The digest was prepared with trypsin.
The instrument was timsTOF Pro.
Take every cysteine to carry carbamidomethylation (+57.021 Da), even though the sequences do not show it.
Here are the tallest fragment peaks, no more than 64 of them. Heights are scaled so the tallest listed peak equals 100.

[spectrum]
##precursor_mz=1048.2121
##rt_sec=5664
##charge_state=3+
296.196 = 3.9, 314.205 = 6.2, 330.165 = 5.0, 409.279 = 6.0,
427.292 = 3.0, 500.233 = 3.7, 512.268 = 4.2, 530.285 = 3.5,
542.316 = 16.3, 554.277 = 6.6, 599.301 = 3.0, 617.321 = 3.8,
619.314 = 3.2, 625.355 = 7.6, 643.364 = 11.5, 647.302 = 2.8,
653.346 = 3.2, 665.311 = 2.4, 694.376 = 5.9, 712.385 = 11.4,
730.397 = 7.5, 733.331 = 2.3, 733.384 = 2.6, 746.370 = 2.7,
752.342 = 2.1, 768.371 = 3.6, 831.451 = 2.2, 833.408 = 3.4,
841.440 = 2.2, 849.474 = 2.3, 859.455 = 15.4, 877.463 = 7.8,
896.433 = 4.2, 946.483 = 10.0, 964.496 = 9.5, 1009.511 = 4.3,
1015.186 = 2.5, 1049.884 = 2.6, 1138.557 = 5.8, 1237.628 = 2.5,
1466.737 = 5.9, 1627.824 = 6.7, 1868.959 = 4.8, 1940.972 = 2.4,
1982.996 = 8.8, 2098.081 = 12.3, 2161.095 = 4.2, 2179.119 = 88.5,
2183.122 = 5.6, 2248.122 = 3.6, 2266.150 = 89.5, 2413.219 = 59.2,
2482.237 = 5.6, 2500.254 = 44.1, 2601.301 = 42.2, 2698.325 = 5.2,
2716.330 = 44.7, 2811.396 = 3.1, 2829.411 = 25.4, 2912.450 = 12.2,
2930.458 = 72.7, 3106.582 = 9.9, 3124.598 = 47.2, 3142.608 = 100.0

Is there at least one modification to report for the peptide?
Negative.

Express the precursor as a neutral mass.
Computed: 3141.614 Da. Method: (m/z − 1.00728) × 3.

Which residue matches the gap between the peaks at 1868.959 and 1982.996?
gap=114.037; residue=asparagine (N); residue mass=114.043

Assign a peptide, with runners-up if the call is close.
{"VITLDTSFSPVNQLYNIVELQDVHQNR": 0.99}

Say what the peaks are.
b3-18 at 296.196; b3 at 314.205; internal TLD at 330.165; b4-18 at 409.279; b4 at 427.292; b5 at 542.316; y4 at 554.277; y10^2 at 619.314; b6-18 at 625.355; b6 at 643.364; y5 at 653.346; b7-18 at 712.385; b7 at 730.397; y6 at 768.371; a8 at 849.474; b8-18 at 859.455; b8 at 877.463; y7 at 896.433; b9-18 at 946.483; b9 at 964.496; y8 at 1009.511; y26^3 at 1015.186; y9 at 1138.557; y10 at 1237.628; y13 at 1627.824; y15 at 1868.959; y16 at 1982.996; y18-18 at 2161.095; y18 at 2179.119; y19-18 at 2248.122; y19 at 2266.150; y20 at 2413.219; y21-18 at 2482.237; y21 at 2500.254; y22 at 2601.301; y23-18 at 2698.325; y23 at 2716.330; y24-18 at 2811.396; y24 at 2829.411; y25-18 at 2912.450; y25 at 2930.458; p at 3142.608